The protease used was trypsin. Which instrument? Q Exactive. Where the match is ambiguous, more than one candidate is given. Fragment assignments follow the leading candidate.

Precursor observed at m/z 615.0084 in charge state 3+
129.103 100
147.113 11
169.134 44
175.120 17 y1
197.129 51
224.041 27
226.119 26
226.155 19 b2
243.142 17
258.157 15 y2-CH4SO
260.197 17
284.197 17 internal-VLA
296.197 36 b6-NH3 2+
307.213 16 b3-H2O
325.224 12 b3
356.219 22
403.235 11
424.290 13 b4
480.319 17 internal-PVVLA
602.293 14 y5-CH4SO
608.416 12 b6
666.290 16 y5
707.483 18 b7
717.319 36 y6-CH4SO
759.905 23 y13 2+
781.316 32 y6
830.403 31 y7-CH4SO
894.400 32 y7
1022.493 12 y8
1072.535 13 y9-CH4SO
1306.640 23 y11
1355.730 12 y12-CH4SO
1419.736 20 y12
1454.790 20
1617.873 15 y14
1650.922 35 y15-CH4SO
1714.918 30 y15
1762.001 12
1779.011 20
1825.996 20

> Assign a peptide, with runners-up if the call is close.
1. KPVVLAVNKLDNTEM[+15.9949]R - 0.99

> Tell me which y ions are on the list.
y1, y5, y6, y7, y8, y11, y12, y13, y14 and y15.

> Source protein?
GTPase Der (der, P50743), residues 112 to 127.